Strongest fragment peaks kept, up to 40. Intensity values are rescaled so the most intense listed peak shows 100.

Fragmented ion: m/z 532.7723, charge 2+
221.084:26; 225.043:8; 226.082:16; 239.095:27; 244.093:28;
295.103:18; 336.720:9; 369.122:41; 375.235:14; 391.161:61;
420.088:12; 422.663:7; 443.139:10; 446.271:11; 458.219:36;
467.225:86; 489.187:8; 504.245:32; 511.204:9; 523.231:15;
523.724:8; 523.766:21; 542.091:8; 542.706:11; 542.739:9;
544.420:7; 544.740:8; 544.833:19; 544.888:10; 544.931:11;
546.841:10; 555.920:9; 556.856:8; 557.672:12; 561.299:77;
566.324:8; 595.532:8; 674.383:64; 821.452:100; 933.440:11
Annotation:
375.235: y3 +SRL
446.271: y4 +A
561.299: y5 +D
674.383: y6 +I
821.452: y7 +F
244.093: b2 +NE
391.161: b3 +F
504.245: b4 +I
933.440: b8
467.225: b8++
226.082: b2-H2O
458.219: b8-H2O++
523.766: precursor-H2O++
Candidates:
  NEFIDASRL (prob. 99%)
Formula: C46H73N13O16
Mass error: +0.2 ppm
Share of listed intensity explained: 63%
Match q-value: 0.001
Neutral mass: 1063.530 Da
Residues whose order the peaks leave open: N1-E2, S7-R8

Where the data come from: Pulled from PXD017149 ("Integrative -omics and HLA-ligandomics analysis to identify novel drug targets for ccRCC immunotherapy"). The analysed material came from Homo sapiens. Sample details: material: kidney tumor tissue; clinical group: clear cell renal cell carcinoma. No protease digestion was performed before the peptides were measured. Recorded with CID fragmentation (instrument: LTQ Orbitrap).